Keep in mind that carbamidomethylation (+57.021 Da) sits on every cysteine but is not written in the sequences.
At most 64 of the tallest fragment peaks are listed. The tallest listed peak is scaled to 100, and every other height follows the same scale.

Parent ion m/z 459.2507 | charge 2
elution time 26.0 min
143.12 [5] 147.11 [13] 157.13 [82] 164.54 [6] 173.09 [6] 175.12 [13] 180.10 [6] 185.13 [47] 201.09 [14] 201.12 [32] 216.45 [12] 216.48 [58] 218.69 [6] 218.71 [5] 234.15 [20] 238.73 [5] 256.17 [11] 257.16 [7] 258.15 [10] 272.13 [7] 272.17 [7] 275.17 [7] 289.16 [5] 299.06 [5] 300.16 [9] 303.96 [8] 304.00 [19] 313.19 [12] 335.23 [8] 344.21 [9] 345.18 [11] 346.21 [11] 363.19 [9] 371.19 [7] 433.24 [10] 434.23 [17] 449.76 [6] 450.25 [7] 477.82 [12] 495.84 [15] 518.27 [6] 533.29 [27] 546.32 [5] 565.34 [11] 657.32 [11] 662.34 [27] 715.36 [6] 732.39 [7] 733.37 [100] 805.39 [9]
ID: ALAEVAESK (confidence 99%)
Modified residues: none | Elemental formula: C39H68N10O15 | Error: +0.3 ppm | Intensity explained: 55% | From protein: Apoptosis-inducing factor 1, mitochondrial (aifm1, A0A8M2BCB6) | Position in protein: 105-113
Assigned peaks: y1 147.11, a2 157.13, int. AE-28 173.09, b2 185.13, int. AE 201.09, y2 234.15, b3 256.17, y5-18^2 258.15, int. AEV 300.16, y3-18 345.18, y3 363.19, int. AEVA 371.19, y4 434.23, precursor-18^2 450.25, y5 533.29, y6 662.34, y7-18 715.36, y7 733.37

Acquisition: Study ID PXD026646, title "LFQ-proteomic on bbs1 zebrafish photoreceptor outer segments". The sample analysed here came from Danio rerio. Recorded for this sample: material: photoreceptor outer segments (retina); genotype: wild type sibling; time: adult, 5 months; extract: sucrose gradient enriched outer segments. For digestion, trypsin was used. Instrument: Q Exactive HF; fragmentation: HCD.